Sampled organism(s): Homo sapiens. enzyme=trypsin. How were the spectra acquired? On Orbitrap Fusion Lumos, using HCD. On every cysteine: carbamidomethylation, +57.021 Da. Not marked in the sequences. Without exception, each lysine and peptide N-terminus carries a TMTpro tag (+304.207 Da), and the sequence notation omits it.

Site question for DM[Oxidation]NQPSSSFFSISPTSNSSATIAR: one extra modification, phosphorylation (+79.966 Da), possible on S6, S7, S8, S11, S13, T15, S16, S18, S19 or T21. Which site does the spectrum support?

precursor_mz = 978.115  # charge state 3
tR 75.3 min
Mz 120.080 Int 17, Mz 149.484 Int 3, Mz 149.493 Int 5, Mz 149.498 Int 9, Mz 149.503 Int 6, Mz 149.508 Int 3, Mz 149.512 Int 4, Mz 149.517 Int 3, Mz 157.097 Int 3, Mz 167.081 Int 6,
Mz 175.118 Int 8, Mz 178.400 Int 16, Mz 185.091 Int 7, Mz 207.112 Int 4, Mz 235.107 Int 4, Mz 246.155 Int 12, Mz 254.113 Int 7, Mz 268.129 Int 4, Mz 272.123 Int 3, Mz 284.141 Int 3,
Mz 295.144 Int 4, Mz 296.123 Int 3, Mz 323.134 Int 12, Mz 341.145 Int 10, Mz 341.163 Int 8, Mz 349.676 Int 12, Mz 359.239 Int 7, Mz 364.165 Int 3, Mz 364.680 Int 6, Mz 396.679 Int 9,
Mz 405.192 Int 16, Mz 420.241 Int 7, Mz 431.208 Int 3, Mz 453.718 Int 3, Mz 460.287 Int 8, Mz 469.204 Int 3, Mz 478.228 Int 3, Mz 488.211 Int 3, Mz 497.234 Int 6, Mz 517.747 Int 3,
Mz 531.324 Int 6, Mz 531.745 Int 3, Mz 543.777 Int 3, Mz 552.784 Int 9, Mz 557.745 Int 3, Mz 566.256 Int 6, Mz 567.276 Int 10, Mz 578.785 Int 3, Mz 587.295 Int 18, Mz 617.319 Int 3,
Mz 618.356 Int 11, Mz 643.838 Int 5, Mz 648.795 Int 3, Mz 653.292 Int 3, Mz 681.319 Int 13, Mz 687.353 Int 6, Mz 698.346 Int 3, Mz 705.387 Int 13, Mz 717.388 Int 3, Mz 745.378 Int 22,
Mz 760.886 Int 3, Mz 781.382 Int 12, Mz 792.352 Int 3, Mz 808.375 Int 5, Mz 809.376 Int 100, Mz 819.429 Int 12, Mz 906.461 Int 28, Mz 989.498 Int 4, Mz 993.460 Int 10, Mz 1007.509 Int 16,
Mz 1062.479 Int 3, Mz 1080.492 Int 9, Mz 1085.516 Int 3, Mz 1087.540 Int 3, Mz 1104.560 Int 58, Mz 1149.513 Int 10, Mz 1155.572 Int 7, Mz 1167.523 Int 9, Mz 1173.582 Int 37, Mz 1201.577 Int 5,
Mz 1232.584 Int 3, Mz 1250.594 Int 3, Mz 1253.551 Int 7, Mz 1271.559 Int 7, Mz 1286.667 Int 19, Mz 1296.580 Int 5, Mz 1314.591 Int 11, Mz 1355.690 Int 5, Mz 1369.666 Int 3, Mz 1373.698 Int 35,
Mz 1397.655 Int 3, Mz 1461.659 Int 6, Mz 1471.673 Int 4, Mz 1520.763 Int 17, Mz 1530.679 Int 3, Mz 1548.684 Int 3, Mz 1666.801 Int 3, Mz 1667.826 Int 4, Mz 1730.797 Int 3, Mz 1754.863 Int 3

Site assignment: S13 (DM[Oxidation]NQPSSSFFSIS[Phospho]PTSNSSATIAR). What is seen for y12 at 1271.559 and b11 at 1548.684 fits S13 and does not fit S11. Localization to S13 is in line with y11++ at 552.784, y10 at 1007.509 and y11 at 1104.560; localization to T15 is not. The site that agrees with y9 at 906.461, y10 at 1007.509 and y11 at 1104.560 is S13 and not S16.

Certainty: 99%
Peak assignments:
120.08  F immonium
157.10  int PS-CO
167.08  int PS-H2O
175.12  y1
185.09  int PS
207.11  int SF-CO
235.11  int SF
246.16  y2
254.11  int PSS-H2O
272.12  int PSS
295.14  int FF
359.24  y3
420.24  b1
460.29  y4
469.20  int SSFF
531.32  y5
543.78  y11-H2O++
552.78  y11++
567.28  b2
587.30  y12-H3PO4++
617.32  b3-CH4SO
618.36  y6
643.84  y13-H3PO4++
653.29  int PSSSFF
681.32  b3
687.35  y14-H3PO4++
705.39  y7
745.38  b4-CH4SO
760.89  y15-H3PO4++
781.38  a4
792.35  b4-NH3
809.38  b4
819.43  y8
906.46  y9
989.50  y10-H2O
993.46  b6
1007.51  y10
1062.48  y20++
1080.49  b7
1087.54  y11-NH3
1104.56  y11
1149.51  b8-H2O
1167.52  b8
1173.58  y12-H3PO4
1250.59  b9-CH4SO
1253.55  y12-H2O
1271.56  y12
1286.67  y13-H3PO4
1296.58  b9-H2O
1314.59  b9
1373.70  y14-H3PO4
1397.66  b10-CH4SO
1461.66  b10
1471.67  y14
1520.76  y15-H3PO4
1530.68  b11-H2O
1548.68  b11
1667.83  y16-H3PO4
1730.80  b13-H3PO4
1754.86  y17-H3PO4